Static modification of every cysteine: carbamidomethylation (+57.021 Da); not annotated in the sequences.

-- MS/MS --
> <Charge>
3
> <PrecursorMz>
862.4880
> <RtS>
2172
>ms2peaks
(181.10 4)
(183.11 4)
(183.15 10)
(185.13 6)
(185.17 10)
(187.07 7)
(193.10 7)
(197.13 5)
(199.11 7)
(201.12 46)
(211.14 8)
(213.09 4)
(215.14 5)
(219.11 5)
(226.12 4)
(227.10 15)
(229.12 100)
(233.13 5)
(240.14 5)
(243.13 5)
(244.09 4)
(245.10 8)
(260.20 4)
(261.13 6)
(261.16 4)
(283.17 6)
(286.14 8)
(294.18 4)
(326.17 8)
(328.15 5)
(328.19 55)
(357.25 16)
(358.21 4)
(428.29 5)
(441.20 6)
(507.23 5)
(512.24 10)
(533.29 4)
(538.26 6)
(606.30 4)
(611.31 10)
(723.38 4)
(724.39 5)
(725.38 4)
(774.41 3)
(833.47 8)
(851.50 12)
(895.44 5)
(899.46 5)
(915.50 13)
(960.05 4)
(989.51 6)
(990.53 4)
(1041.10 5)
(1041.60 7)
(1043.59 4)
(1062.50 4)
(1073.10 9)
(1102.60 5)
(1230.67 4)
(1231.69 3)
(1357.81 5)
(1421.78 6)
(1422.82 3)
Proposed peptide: DLVIPEVDAVIHQLKPGM[+15.9949]VSAPIK
P(correct): 0.90
PTMs: oxidation on M18 | Elemental formula: C117H197N29O34S | Theoretical neutral mass: 2584.4298 Da | Share of listed intensity explained: 66% | Backbone bonds with an ion: 10 of 23 | Order not fixed by the main ion series: D1-L2, P5-E6, V7-I11, H12-L14, P16-S20, I23-K24
Assignments:
183.15 → IP-28 internal
187.07 → DA internal
199.11 → PE-28 internal
201.12 → a2
211.14 → IP internal
227.10 → PE internal
229.12 → b2
260.20 → y2
286.14 → VDA internal
326.17 → PEV internal
328.19 → b3
357.25 → y3
428.29 → y4
441.20 → PEVD internal
512.24 → PEVDA internal
611.31 → PEVDAV internal
851.50 → y9-64
915.50 → y9
960.05 → y18^2
1041.10 → y20-64^2
1041.60 → y20-64^2+i
1043.59 → y10
1073.10 → y20^2
1357.81 → y13-64
1421.78 → y13

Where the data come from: The biological source of the sample is Nitrospira moscoviensis. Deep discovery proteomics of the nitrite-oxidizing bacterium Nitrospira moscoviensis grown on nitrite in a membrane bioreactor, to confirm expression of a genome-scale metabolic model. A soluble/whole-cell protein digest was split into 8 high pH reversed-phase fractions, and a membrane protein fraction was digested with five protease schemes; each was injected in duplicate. The sample: strain: M-1; genome: NZ_CP011801.1; material: cells; medium: NOB mineral salts medium with nitrite; setting: membrane bioreactor, steady state; extract: membrane protein fraction (DDM solubilised). Digestion protease: trypsin. MS/MS acquired on Q Exactive.